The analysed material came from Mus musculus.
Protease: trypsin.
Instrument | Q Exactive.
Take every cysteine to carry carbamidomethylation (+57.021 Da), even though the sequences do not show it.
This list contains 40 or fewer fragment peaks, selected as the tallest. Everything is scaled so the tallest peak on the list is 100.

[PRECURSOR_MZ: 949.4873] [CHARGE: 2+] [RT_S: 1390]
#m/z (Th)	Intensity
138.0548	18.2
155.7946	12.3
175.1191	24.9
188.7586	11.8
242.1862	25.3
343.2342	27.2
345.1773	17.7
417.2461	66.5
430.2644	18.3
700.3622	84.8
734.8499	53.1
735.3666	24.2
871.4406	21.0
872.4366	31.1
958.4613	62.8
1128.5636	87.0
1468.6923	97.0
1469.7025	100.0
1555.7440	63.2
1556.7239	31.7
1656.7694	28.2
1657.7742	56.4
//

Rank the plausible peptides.
LKTSPNEGLSGNPADLER (99%)

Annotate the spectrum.
1469.7025 → y14 13C
1468.6923 → y14
1128.5636 → y11
700.3622 → y6
417.2461 → y3
1555.7440 → y15
958.4613 → y9
734.8499 → y14++
1656.7694 → y16
343.2342 → b3
242.1862 → b2
175.1191 → y1
871.4406 → y8
430.2644 → b4

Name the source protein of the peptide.
Plasma membrane calcium-transporting ATPase 1 (Atp2b1, G5E829), residues 63 to 80.

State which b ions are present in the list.
b2, b3 and b4.